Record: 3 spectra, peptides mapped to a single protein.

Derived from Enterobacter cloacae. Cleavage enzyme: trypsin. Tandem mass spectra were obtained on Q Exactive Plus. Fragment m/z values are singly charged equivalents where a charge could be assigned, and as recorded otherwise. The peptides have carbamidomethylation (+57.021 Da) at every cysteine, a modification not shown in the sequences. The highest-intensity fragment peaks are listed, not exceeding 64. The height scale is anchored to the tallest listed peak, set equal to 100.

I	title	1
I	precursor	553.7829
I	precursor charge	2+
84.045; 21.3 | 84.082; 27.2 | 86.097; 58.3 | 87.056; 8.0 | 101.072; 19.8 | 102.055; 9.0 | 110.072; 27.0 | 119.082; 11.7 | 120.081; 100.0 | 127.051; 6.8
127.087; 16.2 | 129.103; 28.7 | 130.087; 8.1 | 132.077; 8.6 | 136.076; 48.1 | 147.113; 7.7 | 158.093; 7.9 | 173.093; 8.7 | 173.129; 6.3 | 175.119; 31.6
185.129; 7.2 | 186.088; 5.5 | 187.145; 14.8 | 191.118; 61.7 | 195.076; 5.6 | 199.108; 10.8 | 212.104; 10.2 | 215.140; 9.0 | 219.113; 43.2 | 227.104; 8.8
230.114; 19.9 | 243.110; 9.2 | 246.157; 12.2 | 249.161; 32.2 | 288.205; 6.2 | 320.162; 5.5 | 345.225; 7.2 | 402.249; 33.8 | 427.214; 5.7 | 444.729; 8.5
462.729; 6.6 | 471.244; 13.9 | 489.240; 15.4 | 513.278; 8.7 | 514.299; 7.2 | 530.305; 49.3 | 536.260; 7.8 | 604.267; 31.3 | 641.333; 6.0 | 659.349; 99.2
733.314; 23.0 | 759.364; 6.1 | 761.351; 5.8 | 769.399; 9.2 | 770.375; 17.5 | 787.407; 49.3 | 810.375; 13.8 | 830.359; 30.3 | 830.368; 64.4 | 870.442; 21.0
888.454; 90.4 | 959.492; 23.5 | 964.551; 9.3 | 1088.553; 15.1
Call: FATQEQGGLR - 99%
Assignments:
175.12	y1
288.21	y2
345.23	y3
402.25	y4
530.31	y5
659.35	y6
787.41	y7
888.45	y8
444.73	y8++
959.49	y9
219.11	b2
320.16	b3
158.09	y1-NH3
513.28	y5-NH3
641.33	y6-H2O
769.40	y7-H2O
770.38	y7-NH3
870.44	y8-H2O
471.24	y9-H2O++
191.12	a2
173.09	int AT
186.09	int QG
212.10	int TQ-H2O
230.11	int TQ
243.11	int QGG
84.05	E-H2O immonium
86.10	L/I immonium
101.07	Q immonium
102.06	E immonium
120.08	F immonium

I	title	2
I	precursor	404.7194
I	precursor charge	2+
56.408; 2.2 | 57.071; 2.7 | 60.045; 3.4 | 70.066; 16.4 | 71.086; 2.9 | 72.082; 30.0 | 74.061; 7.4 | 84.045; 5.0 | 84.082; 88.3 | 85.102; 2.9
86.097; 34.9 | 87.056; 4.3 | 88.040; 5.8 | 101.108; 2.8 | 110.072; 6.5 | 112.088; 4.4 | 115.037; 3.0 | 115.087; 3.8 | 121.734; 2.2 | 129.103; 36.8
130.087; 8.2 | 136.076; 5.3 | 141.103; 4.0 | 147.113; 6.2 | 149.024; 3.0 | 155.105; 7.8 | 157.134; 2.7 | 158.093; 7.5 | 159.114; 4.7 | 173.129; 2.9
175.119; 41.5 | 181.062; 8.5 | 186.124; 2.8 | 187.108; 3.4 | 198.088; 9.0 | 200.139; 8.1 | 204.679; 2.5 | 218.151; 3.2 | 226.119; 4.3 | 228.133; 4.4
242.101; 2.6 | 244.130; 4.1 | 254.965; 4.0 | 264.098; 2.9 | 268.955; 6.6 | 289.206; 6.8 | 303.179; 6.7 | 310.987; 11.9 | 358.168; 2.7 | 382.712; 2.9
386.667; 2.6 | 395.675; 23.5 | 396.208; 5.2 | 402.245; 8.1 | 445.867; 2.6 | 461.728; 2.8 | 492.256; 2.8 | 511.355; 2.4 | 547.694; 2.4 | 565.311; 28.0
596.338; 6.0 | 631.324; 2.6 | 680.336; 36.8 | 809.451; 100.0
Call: KDYVGAR - 95%
Assignments:
175.12	y1
303.18	y3
402.25	y4
565.31	y5
680.34	y6
244.13	b2
158.09	y1-NH3
226.12	b2-H2O
101.11	a1
396.21	parent-NH3++
228.13	int VGA
72.08	V immonium
84.08	K-NH3 immonium
88.04	D immonium
112.09	R-NH3 immonium
136.08	Y immonium

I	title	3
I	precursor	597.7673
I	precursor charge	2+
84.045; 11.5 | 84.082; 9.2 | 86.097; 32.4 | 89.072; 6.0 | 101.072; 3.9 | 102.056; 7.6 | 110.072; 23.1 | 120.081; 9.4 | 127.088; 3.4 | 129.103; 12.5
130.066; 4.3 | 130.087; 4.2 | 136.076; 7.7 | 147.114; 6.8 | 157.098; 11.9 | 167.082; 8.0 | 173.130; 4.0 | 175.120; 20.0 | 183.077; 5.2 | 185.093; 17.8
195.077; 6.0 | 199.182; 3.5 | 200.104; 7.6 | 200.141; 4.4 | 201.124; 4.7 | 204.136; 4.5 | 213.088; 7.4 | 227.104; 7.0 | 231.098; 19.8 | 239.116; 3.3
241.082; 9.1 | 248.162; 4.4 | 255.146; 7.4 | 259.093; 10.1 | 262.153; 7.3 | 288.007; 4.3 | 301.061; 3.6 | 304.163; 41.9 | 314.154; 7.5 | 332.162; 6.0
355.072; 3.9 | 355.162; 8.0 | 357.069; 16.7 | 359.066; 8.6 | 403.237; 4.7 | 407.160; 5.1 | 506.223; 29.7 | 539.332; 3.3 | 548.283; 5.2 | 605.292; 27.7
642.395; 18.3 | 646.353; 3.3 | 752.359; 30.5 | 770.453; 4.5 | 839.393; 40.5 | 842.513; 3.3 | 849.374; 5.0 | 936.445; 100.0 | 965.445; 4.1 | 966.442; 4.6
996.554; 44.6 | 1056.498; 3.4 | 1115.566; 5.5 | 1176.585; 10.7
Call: EEPSFVSDER - 99%
Assignments:
175.12	y1
304.16	y2
506.22	y4
605.29	y5
752.36	y6
839.39	y7
936.45	y8
259.09	b2
241.08	b2-H2O
102.06	a1
231.10	a2
157.10	int PS-CO
167.08	int PS-H2O
185.09	int PS
227.10	int EP
332.16	int PSF
84.05	E-H2O immonium
120.08	F immonium

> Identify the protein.
SEC-C domain-containing protein (HWQ14_16325, A0A7H8UI14).

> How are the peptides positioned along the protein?
EEPSFVSDER (233-242), FATQEQGGLR (294-303), KDYVGAR (818-824).

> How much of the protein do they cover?
That is 27 of 932 residues, so 3%.